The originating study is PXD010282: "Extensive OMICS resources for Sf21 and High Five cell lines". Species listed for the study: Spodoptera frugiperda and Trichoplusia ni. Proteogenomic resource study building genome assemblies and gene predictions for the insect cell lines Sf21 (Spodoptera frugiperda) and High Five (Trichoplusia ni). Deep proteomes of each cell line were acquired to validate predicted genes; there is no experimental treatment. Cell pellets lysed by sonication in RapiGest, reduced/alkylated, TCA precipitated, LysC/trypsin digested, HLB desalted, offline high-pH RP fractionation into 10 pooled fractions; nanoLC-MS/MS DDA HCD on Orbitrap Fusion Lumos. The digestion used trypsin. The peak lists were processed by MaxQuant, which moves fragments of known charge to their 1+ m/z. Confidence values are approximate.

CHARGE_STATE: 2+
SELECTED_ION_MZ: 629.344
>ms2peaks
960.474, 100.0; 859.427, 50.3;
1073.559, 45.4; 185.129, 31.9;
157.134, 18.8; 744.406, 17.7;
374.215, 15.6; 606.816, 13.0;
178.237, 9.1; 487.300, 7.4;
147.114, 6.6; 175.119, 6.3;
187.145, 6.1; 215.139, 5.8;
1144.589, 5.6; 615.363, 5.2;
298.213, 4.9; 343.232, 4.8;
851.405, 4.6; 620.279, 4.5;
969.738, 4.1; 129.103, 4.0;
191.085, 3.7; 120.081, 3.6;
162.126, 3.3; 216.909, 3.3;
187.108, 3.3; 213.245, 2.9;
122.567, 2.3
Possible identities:
  LALTDEQLAQR, 0.99
Modified residues: none
Chemical formula: C53H92N16O19
Matched intensity: 81%
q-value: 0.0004
Protein: Small glutamine-rich tetratricopeptide repeat-containing protein alpha-like (LOC113499301, A0A7E5W4H2)
Taxon: Trichoplusia ni
Annotated peaks:
ion	m/z
y8	960.474
y7	859.427
y9	1073.559
b2	185.129
a2	157.134
y6	744.406
y3	374.215
y4	487.300
y1	175.119
internal LT-CO	187.145
internal LT	215.139
y10	1144.589
y5	615.363
b3	298.213